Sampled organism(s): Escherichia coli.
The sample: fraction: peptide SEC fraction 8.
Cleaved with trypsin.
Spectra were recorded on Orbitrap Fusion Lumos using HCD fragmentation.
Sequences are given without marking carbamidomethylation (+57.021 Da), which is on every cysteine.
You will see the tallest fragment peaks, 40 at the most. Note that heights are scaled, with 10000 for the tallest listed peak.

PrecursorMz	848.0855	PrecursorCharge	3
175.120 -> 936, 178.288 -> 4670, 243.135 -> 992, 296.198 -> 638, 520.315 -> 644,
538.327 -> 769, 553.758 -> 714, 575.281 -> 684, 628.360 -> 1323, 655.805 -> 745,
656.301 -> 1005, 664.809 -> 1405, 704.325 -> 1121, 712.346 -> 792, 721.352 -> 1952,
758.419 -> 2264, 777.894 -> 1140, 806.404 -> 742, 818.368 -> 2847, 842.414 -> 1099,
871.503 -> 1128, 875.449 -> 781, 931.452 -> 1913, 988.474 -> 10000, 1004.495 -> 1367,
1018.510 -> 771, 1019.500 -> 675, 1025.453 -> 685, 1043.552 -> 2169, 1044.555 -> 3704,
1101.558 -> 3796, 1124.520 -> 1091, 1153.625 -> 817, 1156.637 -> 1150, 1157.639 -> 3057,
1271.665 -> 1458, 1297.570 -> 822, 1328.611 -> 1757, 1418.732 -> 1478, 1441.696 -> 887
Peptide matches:
- IHNGDMQQTVFGILGINEEE(me)QR (0.45)
- IHNGDMQQTVFGILGINEE(me)EQR (0.45)
The site of the modification is ambiguous.
Protein match: Aspartate--tRNA ligase (aspS, Q8XCI7)
Ion assignments, taking the likeliest candidate: 175.120: y1, 553.758: b10-18(2+), 575.281: y4, 655.805: b12-18(2+), 656.301: b12-17(2+), 664.809: b12(2+), 704.325: y5, 712.346: b13-18(2+), 721.352: b13(2+), 777.894: b14(2+), 806.404: b15(2+), 818.368: y6, 842.414: precursor-17(3+), 931.452: y7, 988.474: y8, 1025.453: b9, 1101.558: y9, 1124.520: b10, 1271.665: y11, 1328.611: b12, 1418.732: y12, 1441.696: b13